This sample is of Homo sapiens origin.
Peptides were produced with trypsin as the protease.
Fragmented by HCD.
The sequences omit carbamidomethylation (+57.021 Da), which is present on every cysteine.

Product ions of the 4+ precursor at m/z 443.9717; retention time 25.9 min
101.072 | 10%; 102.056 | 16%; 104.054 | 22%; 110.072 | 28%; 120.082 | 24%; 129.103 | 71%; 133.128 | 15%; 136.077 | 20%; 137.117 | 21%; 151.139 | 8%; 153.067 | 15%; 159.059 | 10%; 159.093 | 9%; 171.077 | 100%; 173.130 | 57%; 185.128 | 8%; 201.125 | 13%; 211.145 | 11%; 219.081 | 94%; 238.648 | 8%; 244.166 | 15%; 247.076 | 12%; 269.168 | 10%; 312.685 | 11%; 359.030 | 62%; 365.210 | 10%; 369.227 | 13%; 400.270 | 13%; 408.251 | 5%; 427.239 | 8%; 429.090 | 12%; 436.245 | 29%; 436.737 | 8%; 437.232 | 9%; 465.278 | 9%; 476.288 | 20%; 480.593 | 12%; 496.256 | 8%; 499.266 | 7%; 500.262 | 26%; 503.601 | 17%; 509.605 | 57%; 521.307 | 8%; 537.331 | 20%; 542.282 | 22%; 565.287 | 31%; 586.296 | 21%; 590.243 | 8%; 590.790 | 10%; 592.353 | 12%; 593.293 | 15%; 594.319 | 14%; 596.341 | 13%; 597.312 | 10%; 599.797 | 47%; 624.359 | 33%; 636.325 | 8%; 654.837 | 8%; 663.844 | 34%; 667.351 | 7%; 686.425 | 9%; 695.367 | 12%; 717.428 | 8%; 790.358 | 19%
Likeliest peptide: DMSLKDSGSDLSHRPK
Confidence: very strong
Alternatives: none close
Mods: none
Calculated monoisotopic mass: 1771.8523 Da
Mass error: +3.0 ppm
Explained intensity: 41%
Observed mass: 1771.858 Da
Annotation: {"219.081": "a(2)", "129.103": "y(1)-H2O", "509.605": "y(14)+++", "599.797": "y(11)++", "663.844": "y(12)++", "624.359": "y(5)", "110.072": "immonium H", "104.054": "immonium M", "542.282": "y(10)++", "537.331": "y(4)", "244.166": "y(2)", "369.227": "y(6)++", "400.270": "y(3)", "480.593": "y(13)+++", "247.076": "b(2)", "312.685": "y(5)++", "590.790": "y(11)-H2O++", "269.168": "y(4)++", "654.837": "y(12)-H2O++"}